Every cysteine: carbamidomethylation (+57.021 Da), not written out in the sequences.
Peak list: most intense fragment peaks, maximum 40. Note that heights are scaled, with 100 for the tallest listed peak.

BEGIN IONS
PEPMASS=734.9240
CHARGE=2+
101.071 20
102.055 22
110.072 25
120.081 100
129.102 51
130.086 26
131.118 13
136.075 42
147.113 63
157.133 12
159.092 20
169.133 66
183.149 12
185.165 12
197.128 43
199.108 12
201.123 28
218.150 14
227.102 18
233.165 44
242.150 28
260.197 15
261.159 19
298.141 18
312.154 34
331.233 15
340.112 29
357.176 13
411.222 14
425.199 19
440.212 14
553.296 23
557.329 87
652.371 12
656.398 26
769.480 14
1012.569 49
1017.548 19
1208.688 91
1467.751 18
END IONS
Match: IFPVDQLVPEAIK, probability 99%
Chemical formula: C70H113N15O19
Mass error: -0.2 ppm
Share of listed intensity explained: 78%
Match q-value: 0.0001
From protein: Enoyl-CoA hydratase, mitochondrial (echs1, Q7ZZ04)
Protein positions: 213-225
Order not shown by the fragments: I1-F2, P3-V4, D5-Q6, P9-E10
Fragment annotation:
101.071	Q immonium
102.055	E immonium
120.081	F immonium
129.102	y1-H2O
130.086	y1-NH3
147.113	y1
169.133	internal PV-CO
197.128	internal PV
199.108	internal PE-CO
227.102	internal PE
233.165	a2
242.150	internal QL
260.197	y2
261.159	b2
298.141	internal PEA
312.154	internal PVD
331.233	y3
357.176	internal DQL
411.222	internal PEAI
440.212	internal PVDQ
553.296	internal PVDQL
557.329	y5
652.371	internal PVDQLV
656.398	y6
769.480	y7
1012.569	y9
1208.688	y11

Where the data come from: Sample organism: Danio rerio. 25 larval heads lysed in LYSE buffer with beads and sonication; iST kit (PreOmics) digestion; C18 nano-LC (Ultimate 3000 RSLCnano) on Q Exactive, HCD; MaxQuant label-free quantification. Conditions of this sample: material: larval heads. Proteolysis: trypsin. Note that the instrument was Q Exactive. Fragments with a clear isotope pattern were recalculated as singly charged ions.